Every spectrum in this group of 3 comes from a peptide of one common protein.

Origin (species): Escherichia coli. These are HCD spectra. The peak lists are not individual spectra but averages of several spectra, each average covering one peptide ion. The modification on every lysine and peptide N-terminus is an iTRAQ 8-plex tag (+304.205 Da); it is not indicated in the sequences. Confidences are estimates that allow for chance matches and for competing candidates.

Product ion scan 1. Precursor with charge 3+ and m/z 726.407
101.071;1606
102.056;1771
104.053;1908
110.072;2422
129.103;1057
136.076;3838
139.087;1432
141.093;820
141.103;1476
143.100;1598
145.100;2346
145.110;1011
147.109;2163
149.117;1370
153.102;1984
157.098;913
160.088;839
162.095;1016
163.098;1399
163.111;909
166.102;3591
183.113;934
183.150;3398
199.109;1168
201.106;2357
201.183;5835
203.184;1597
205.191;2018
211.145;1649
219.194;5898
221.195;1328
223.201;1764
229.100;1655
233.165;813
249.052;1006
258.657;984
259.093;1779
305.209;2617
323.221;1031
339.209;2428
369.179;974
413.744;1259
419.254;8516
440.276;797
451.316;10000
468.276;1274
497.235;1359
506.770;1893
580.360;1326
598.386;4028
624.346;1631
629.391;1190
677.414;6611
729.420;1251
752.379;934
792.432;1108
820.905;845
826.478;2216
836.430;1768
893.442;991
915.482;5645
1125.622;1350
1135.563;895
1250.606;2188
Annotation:
m/z 102.056: imm. E
m/z 305.209: cleaved tag
m/z 339.209: y3++
m/z 419.254: b1
m/z 451.316: y1
m/z 497.235: internal PINGD
m/z 580.360: y2
m/z 629.391: b3
m/z 677.414: y3
m/z 792.432: y4
m/z 915.482: b6
m/z 1125.622: b8
Plausible peptides:
  NPINGDPIFLDPEK: confident

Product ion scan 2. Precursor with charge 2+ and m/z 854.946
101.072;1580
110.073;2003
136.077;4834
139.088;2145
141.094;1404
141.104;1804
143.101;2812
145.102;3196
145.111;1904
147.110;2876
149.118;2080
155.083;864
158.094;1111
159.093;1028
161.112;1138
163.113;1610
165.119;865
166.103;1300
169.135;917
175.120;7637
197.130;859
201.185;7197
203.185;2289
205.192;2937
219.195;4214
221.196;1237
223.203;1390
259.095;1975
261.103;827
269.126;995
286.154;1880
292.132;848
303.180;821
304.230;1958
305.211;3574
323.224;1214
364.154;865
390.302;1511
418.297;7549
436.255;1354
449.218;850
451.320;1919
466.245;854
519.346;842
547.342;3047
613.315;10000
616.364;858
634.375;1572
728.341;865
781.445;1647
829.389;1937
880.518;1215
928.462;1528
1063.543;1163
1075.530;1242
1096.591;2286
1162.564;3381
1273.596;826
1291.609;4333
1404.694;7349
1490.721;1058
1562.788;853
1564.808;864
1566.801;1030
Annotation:
m/z 101.072: imm. Q
m/z 136.077: imm. Y
m/z 158.094: y1-NH3
m/z 175.120: y1
m/z 286.154: y2-NH3
m/z 292.132: internal YQ
m/z 303.180: y2
m/z 305.211: cleaved tag
m/z 364.154: internal ESF
m/z 390.302: a1
m/z 418.297: b1
m/z 449.218: y3-NH3
m/z 466.245: y3
m/z 519.346: a2
m/z 547.342: b2
m/z 613.315: y4
m/z 616.364: b3-H2O
m/z 634.375: b3
m/z 728.341: y5
m/z 781.445: b4
m/z 829.389: y6
m/z 880.518: b5
m/z 928.462: y7
m/z 1075.530: y8
m/z 1096.591: b7
m/z 1162.564: y9
m/z 1273.596: y10-H2O
m/z 1291.609: y10
Plausible peptides:
  LESFVTDFYQR: confident

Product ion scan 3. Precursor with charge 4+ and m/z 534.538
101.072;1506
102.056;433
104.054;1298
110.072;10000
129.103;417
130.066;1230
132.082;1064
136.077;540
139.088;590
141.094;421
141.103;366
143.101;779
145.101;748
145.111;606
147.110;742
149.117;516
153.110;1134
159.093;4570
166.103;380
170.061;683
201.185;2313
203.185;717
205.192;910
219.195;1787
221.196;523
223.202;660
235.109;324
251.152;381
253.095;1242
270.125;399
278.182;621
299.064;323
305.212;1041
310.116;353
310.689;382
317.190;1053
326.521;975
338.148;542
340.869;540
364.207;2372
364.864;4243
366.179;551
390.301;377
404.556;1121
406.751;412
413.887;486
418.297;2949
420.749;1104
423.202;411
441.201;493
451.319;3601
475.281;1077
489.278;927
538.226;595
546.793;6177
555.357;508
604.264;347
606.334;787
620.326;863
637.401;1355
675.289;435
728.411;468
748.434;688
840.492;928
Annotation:
m/z 101.072: imm. Q
m/z 104.054: imm. M
m/z 110.072: imm. H
m/z 159.093: imm. W
m/z 251.152: internal LH
m/z 253.095: internal HD
m/z 278.182: b2++
m/z 305.212: cleaved tag
m/z 310.116: internal HGD
m/z 310.689: y2-NH3++
m/z 326.521: b6+++
m/z 364.207: b4++
m/z 364.864: b7+++
m/z 366.179: internal DLH
m/z 390.301: a1
m/z 413.887: b8+++
m/z 418.297: b1
m/z 420.749: b5++
m/z 423.202: internal HGDL
m/z 451.319: y1
m/z 489.278: b6++
m/z 546.793: b7++
m/z 555.357: b2
m/z 620.326: b8++
m/z 637.401: y2
m/z 748.434: y3-NH3
m/z 840.492: b5
Plausible peptides:
  LHGDLHDFMQWK: confident

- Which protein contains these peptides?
  Queuine tRNA-ribosyltransferase (tgt, P0A847).

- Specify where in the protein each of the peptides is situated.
  LHGDLHDFMQWK (72-83), NPINGDPIFLDPEK (113-126), LESFVTDFYQR (354-364).

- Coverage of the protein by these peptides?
  They account for 37 of the protein's 375 residues (10%).